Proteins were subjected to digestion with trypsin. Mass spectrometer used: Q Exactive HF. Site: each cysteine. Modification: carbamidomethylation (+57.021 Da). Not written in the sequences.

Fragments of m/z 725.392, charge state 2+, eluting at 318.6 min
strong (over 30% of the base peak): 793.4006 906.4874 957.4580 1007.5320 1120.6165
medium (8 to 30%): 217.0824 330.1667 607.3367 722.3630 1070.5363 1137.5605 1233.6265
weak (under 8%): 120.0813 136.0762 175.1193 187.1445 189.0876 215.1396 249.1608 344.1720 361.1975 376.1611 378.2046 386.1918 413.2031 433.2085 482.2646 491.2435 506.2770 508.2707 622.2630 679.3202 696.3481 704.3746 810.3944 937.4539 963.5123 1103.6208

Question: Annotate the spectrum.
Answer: 175.1193 (y1) | 361.1975 (y2) | 508.2707 (y3) | 607.3367 (y4) | 722.3630 (y5) | 793.4006 (y6) | 906.4874 (y7) | 1007.5320 (y8) | 1120.6165 (y9) | 217.0824 (b2) | 330.1667 (b3) | 344.1720 (y2-NH3) | 491.2435 (y3-NH3) | 189.0876 (a2) | 187.1445 (LT-CO internal) | 215.1396 (LT internal) | 433.2085 (ADVF internal) | 120.0813 (imm(F))

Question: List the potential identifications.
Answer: SELLTLADVFWR, almost certain